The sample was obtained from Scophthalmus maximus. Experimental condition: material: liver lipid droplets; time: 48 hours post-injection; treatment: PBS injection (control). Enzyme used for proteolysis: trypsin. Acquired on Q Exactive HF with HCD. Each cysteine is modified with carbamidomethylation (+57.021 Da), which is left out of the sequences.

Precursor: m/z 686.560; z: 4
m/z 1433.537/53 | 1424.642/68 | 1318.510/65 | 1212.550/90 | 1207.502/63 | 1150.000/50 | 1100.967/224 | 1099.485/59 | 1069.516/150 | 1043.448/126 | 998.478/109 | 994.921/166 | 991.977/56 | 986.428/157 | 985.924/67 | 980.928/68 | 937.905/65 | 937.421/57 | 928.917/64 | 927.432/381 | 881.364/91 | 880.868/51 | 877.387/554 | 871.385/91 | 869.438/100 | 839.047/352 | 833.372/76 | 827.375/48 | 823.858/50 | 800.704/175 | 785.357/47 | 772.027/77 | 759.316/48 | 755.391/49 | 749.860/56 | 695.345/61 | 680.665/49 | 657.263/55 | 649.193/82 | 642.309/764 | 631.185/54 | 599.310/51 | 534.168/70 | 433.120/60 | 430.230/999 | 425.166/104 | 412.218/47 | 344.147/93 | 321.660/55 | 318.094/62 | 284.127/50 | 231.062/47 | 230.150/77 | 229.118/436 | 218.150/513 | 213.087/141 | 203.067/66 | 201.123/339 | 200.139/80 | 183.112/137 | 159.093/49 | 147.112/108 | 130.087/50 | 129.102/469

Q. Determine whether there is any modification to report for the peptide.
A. None.

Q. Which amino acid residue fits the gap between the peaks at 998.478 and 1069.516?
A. The two peaks differ by 71.038; this matches alanine (A), residue mass 71.037.

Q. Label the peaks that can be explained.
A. 147.112 is y1 +K, 218.150 is y2 +A, 430.230 is y4 +PD, 642.309 is y6 +PD, 321.660 is y6 2+, 755.391 is y7 +I, 869.438 is y8 +N, 998.478 is y9 +E, 1069.516 is y10 +A, 599.310 is y11 2+ +K, 749.860 is y13 2+ +WD, 927.432 is y16 2+ +PEE, 800.704 is y21 3+, 839.047 is y22 3+ +D, 877.387 is y23 3+ +D, 229.118 is b2 +ID, 344.147 is b3 +D, 937.905 is b16 2+, 994.921 is b17 2+ +N, 129.102 is y1-H2O, 130.087 is y1-NH3, 200.139 is y2-H2O, 412.218 is y4-H2O, 985.924 is b17-H2O 2+, 201.123 is a2, 203.067 is internal DS, 213.087 is internal PD, 230.150 is internal TK, 231.062 is internal DD, 284.127 is internal PDA, 318.094 is internal DDS, 425.166 is internal PDPD, 433.120 is internal DDSD, 159.093 is immonium W, 986.428 is b17-H2O 2+ 13C

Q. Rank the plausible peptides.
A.
1. IDDSDDTKPEEWDKAENIPDPDAK, 99%